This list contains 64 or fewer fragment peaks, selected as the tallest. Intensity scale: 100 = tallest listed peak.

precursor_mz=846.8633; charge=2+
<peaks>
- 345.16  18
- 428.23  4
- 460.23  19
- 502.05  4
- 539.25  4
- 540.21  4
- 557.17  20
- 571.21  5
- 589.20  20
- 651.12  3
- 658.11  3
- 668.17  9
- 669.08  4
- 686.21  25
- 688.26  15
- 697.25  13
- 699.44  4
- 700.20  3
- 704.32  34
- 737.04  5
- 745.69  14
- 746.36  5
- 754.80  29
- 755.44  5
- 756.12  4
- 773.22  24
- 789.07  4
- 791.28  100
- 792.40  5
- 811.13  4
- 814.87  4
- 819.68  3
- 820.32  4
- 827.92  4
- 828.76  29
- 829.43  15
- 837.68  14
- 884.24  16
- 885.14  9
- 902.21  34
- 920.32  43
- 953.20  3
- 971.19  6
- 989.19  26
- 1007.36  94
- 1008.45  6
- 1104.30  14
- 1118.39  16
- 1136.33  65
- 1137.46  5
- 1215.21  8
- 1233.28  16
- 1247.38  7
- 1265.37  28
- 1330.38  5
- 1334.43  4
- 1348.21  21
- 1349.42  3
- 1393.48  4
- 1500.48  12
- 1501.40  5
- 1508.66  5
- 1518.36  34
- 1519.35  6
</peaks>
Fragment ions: 345.16 = y3; 460.23 = y4; 589.20 = y5; 704.32 = y6; 791.28 = y7; 920.32 = y8; 1007.36 = y9; 1136.33 = y10; 1265.37 = y11; 1393.48 = y12; 697.25 = y12++; 754.80 = y13++; 428.23 = b4; 557.17 = b5; 686.21 = b6; 773.22 = b7; 902.21 = b8; 989.19 = b9; 1104.30 = b10; 1233.28 = b11; 1518.36 = b14; 571.21 = y5-H2O; 1118.39 = y10-H2O; 1247.38 = y11-H2O; 688.26 = y12-H2O++; 745.69 = y13-H2O++; 539.25 = b5-H2O; 668.17 = b6-H2O; 756.12 = b7-NH3; 884.24 = b8-H2O; 1330.38 = b12-H2O; 1500.48 = b14-H2O; 658.11 = a6; 837.68 = parent-H2O++; 792.40 = y7 isotope; 885.14 = b8-H2O isotope; 1008.45 = y9 isotope; 1137.46 = y10 isotope; 1519.35 = b14 isotope
Candidate: ALDQEESESDEDGIR (99%)
PTMs: none | Backbone bonds with an ion: 12 of 14 | Protein: Protein GrpE (grpE, Q9HRY0) | Organism: Halobacterium salinarum

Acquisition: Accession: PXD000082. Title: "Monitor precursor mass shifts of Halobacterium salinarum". The study's record names Halobacterium salinarum and Homo sapiens. Sample conditions: strain: NRC-1; material: gas vesicle-depleted cell lysate; medium: complex Halobacterium medium with trace metals (CM+). Proteins were digested with trypsin. Spectra from LTQ Orbitrap, fragmentation method CID. Low-resolution MS/MS; allow 0.5 m/z on fragment masses.